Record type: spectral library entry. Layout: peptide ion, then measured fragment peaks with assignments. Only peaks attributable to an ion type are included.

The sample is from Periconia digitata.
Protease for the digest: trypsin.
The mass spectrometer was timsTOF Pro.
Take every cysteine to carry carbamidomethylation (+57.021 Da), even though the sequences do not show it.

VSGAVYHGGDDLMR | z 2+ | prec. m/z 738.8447
689.305	17	y13^2+
714.346	20	b7
729.848	13	precursor-18^2+
763.332	46	y7
900.393	71	y8
943.415	12	b10
1063.456	75	y9
1162.532	33	y10
1290.584	45	y12
1476.676	999	precursor
Estimated probability: 99%

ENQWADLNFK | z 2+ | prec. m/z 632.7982
243.108	22	int(NQ)
294.178	50	y2
354.136	107	b3-18
372.148	66	b3
391.195	18	y3-17
408.220	97	y3
521.303	111	y4
530.233	28	a4
540.215	96	b4-18
558.224	74	b4
611.252	48	b5-18
619.309	36	y5-17
629.262	52	b5
636.329	371	y5
689.359	17	y6-18
690.347	54	y6-17
707.368	999	y6
727.258	19	b6-17
875.435	49	y7-18
893.446	789	y7
1003.501	116	y8-18
1004.482	143	y8-17
1021.506	278	y8
1264.586	106	precursor
Estimated probability: 99%